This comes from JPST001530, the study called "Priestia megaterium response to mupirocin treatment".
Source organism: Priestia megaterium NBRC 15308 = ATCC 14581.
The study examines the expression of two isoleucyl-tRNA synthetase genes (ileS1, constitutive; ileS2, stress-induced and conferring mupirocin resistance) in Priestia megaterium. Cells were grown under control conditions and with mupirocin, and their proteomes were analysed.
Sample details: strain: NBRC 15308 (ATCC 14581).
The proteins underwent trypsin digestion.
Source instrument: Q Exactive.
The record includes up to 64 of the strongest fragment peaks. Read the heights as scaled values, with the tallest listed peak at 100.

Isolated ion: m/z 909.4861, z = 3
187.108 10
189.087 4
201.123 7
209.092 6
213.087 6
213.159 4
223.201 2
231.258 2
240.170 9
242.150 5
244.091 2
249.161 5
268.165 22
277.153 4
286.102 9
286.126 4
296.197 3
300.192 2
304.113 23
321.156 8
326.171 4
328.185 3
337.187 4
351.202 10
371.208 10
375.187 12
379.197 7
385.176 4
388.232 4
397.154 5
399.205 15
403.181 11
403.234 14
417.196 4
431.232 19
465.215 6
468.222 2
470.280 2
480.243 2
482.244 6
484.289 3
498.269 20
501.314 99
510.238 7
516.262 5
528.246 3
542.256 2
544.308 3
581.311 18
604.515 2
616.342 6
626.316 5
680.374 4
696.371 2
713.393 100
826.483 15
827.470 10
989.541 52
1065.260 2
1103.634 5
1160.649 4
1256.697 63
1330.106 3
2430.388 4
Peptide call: STDVLQPGMIVTVEPGIYIPDLGGVR
ID confidence: fairly confident
Formula: C122H200N30O38S; Calculated mass: 2725.4361 Da; Explained intensity: 72%; Protein's organism: Priestia megaterium; Measured neutral mass: 2725.436 Da; Stretches of unproven order: S1-T2, Q6-E14, P15-I17, G23-R26
Annotated peaks: [(388.232, "y4"), (501.314, "y5"), (616.342, "y6"), (713.393, "y7"), (826.483, "y8"), (989.541, "y9"), (1256.697, "y12"), (189.087, "b2"), (304.113, "b3"), (403.181, "b4"), (516.262, "b5"), (371.208, "y4-NH3"), (484.289, "y5-NH3"), (696.371, "y7-NH3"), (286.102, "b3-H2O"), (626.316, "b6-H2O"), (375.187, "a4"), (201.123, "int VT"), (213.087, "int PD"), (213.159, "int VL"), (242.150, "int LQ"), (249.161, "int IY-CO"), (268.165, "int PGI"), (277.153, "int IY"), (300.192, "int VTV"), (326.171, "int VEP"), (328.185, "int DVL"), (399.205, "int PGMI"), (431.232, "int PGIY"), (544.308, "int PGIYI")]